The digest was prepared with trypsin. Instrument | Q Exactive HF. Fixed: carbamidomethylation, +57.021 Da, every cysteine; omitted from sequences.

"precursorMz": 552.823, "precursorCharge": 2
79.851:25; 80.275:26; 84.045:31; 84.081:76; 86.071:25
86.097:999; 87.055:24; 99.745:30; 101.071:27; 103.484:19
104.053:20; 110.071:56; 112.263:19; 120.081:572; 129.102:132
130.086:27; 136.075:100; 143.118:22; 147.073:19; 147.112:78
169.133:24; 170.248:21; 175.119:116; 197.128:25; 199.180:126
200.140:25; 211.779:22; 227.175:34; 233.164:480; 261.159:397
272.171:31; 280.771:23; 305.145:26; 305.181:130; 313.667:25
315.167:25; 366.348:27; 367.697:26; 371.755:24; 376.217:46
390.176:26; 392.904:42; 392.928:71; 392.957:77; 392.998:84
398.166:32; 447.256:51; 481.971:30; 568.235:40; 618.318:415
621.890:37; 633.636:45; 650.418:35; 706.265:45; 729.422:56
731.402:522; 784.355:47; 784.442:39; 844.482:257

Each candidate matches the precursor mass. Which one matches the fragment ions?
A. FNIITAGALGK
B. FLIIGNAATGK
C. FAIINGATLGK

Answer: B
b and y ions matched to peaks: 1 for A, 9 for B and 1 for C.

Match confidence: 99%
Assigned peaks:
Imm-K-NH3 84.081
Imm-L/I 86.097
Imm-N 87.055
Imm-F 120.081
y1-H2O 129.102
y1-NH3 130.086
y1 147.112
internal-LI-CO 199.180
internal-LI 227.175
a2 233.164
b2 261.159
y3 305.181
y4 376.217
y5 447.256
y7 618.318
b7 729.422
y8 731.402
y9 844.482